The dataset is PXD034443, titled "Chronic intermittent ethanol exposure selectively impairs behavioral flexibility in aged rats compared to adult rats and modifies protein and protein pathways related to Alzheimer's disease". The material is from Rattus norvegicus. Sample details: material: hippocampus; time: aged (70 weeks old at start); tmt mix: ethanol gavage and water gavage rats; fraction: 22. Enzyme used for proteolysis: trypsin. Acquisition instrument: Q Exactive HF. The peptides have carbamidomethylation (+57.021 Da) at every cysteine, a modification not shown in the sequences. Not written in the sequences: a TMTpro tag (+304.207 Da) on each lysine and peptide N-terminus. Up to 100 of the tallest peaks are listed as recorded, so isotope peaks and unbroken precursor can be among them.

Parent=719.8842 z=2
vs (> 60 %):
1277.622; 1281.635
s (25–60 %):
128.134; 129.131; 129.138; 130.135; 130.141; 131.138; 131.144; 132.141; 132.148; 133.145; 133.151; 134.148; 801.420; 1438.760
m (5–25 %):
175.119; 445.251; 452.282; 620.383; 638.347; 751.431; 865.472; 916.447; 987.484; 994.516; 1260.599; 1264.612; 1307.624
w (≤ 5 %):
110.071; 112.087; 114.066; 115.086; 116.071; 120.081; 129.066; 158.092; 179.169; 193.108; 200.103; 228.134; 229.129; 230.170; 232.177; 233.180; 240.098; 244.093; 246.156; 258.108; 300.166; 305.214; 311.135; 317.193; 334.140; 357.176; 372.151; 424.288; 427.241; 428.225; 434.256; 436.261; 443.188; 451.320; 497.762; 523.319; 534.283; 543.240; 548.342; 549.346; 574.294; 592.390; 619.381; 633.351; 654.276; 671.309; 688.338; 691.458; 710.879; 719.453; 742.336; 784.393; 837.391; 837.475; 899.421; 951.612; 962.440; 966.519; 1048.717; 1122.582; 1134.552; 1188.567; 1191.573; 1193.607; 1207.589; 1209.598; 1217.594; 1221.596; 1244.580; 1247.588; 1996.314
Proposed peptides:
- FAN[+0.9840]LNEQAAR (0.99)
Formula: C56[13C]7H100N16[15N]2O20 | Theoretical neutral mass: 1437.7537 Da | Precursor error: +0.1 ppm | Share of listed intensity explained: 69% | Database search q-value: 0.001 | From protein: Alpha-internexin (Ina, P23565) | Taxon: Rattus norvegicus | Measured neutral mass: 1437.754 Da | Residues the ladder does not order: none
Peak labels: 131.138: reporter ion; 801.420: y7; 1438.760: precursor; 132.141: reporter ion; 128.134: reporter ion; 129.138: reporter ion; 129.131: reporter ion; 130.135: reporter ion; 133.151: reporter ion; 131.144: reporter ion; 130.141: reporter ion; 134.148: reporter ion; 132.148: reporter ion; 133.145: reporter ion; 638.347: b3; 175.119: y1; 445.251: y4; 987.484: y9; 751.431: b4; 994.516: b6; 865.472: b5; 452.282: b1; 916.447: y8; 158.092: y1-NH3; 305.214: cleaved tag; 671.309: y6-NH3; 424.288: a1; 523.319: b2; 317.193: y3; 574.294: y5; 688.338: y6; 229.129: y2-NH3; 246.156: y2; 1122.582: b7; 899.421: y8-NH3; 428.225: y4-NH3; 784.393: y7-NH3; 112.087: imm(R-NH3); 300.166: y3-NH3; 120.081: imm(F); 357.176: int LNE; 427.241: y4-H2O; 966.519: a6; 443.188: int NEQA; 1193.607: b8; 837.475: a5; 372.151: int NEQ; 710.879: precursor-H2O++